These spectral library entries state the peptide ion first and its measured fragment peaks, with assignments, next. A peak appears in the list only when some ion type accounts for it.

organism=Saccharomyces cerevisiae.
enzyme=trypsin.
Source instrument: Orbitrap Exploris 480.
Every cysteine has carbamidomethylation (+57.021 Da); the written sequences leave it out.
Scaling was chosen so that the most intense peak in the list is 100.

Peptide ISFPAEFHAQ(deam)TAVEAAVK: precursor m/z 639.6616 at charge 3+
120.08 100% F immonium
129.10 13% y1-H2O
130.09 9% y1-NH3
147.11 22% y1
173.13 16% a2
183.11 7% b2-H2O
201.12 20% b2
246.18 11% y2
298.14 13% internal PAE
388.26 7% y4
445.21 8% internal FPAE
523.94 17% y15^3+
563.30 8% y11^2+
582.27 8% internal PAEFH
653.30 7% internal PAEFHA
701.35 9% y13^2+
736.88 12% y14^2+
785.40 57% y15^2+
788.46 8% y8
858.94 11% y16^2+
902.45 9% y17^2+
917.50 8% y9
988.54 17% y10
1125.60 11% y11
ID confidence: confident, 99%

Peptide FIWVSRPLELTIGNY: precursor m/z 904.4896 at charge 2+
120.08 42% F immonium
136.08 55% Y immonium
159.09 74% W immonium
182.08 24% y1
233.16 98% a2
261.16 48% b2
279.10 20% y2-NH3
296.12 20% y2
447.24 30% b3
789.44 46% b6
868.47 25% b7-H2O
1128.62 90% b9
1213.71 20% a10
1241.71 58% b10
1262.68 51% y11
1314.76 38% a11
1324.74 52% b11-H2O
1342.75 100% b11
1361.74 34% y12
1427.84 84% a12
1455.83 44% b12
1512.86 49% b13
1547.83 45% y13
ID confidence: confident, 99%